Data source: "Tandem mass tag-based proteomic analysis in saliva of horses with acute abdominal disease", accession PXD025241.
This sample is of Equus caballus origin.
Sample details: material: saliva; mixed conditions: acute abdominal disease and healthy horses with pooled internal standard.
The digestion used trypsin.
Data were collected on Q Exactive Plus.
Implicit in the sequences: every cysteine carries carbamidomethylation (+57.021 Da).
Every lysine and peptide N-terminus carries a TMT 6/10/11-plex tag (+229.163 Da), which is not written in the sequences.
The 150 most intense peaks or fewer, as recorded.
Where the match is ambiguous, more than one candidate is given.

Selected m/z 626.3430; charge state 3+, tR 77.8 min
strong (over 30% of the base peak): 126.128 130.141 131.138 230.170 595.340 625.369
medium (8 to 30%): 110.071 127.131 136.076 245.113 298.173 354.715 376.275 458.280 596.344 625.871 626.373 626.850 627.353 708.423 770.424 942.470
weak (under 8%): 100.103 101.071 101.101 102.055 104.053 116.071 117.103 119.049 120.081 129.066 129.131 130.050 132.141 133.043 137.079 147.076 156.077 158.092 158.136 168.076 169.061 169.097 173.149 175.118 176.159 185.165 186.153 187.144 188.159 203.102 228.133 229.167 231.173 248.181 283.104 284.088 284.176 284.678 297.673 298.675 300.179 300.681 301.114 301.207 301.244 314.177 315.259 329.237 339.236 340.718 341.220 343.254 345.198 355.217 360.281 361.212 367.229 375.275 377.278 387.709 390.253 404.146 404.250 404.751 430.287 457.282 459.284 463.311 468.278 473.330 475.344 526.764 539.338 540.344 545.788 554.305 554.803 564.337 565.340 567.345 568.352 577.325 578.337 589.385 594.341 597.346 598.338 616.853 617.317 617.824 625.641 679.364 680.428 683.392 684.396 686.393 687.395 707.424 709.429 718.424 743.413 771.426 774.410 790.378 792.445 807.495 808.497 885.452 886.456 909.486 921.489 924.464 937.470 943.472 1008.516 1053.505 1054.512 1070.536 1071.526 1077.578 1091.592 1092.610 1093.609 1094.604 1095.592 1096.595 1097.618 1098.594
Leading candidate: IDHLVQGDSGSYK
How sure: secure, 99%
Calculated monoisotopic mass: 1876.0096 Da | Precursor mass error: -1.3 ppm | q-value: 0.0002 | Source protein: Polymeric immunoglobulin receptor (PIGR, A0A9L0T780) | Taxon: Equus caballus | Neutral mass: 1876.007 Da | Order not fixed by the main ion series: G10-S11
Identified fragments:
  376.275 y1
  539.338 y2
  683.392 y4
  770.424 y5
  885.452 y6
  942.470 y7
  1070.536 y8
  343.254 b1
  458.280 b2
  595.340 b3
  298.173 b3++
  708.423 b4
  354.715 b4++
  807.495 b5
  404.250 b5++
  468.278 b6++
  554.305 b8++
  924.464 y7-H2O
  1053.505 y8-NH3
  526.764 y8-H2O++
  577.325 b3-H2O
  545.788 b8-NH3++
  315.259 a1
  430.287 a2
  567.345 a3
  680.428 a4
  228.133 int VQ
  301.114 int QGD
  341.220 int LVQ
  101.071 Imm-Q
  110.071 Imm-H
  136.076 Imm-Y
  230.170 whole tag
  126.128 reporter
  127.131 reporter
  129.131 reporter
  130.141 reporter
  131.138 reporter
  132.141 reporter M+1
  137.079 Imm-Y M+1
  231.173 whole tag M+1
  298.675 b3++ M+1
  355.217 b4++ M+1
  377.278 y1 M+1
  404.751 b5++ M+1
  459.284 b2 M+1
  540.344 y2 M+1
  554.803 b8++ M+1
  568.352 a3 M+1
  596.344 b3 M+1
  597.346 b3 M+2
  684.396 y4 M+1
  709.429 b4 M+1
  771.426 y5 M+1
  808.497 b5 M+1
  886.456 y6 M+1
  943.472 y7 M+1
  1054.512 y8-NH3 M+1